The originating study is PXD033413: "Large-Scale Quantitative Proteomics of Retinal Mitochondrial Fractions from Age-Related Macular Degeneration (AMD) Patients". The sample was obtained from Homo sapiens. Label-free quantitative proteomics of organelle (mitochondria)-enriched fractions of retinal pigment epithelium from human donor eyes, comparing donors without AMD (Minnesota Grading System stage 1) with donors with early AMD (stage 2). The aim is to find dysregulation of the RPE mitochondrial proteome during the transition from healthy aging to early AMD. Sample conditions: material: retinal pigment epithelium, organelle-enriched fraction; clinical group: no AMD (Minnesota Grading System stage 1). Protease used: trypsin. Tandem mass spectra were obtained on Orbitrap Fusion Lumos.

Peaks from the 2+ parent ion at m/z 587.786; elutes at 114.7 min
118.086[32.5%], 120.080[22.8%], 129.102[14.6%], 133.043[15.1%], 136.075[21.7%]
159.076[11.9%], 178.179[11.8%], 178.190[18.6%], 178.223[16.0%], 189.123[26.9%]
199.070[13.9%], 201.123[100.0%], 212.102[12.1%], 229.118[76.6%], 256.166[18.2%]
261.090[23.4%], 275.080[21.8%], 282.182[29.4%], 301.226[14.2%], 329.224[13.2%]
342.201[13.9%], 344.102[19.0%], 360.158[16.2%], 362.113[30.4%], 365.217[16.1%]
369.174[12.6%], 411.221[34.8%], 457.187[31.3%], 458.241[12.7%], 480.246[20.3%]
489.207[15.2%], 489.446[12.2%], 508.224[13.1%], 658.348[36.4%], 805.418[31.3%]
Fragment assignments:
118.09,y1
189.12,y2
201.12,a2
229.12,b2
282.18,int(PAL)
360.16,b3
411.22,int(EPAL)
489.21,b4
Best match: DLMEPALESAV
Estimated confidence: 99%
Runners-up: none
Modifications: none; Formula: C50H83N11O19S; Bond coverage: 5 of 10; Protein's organism: Homo sapiens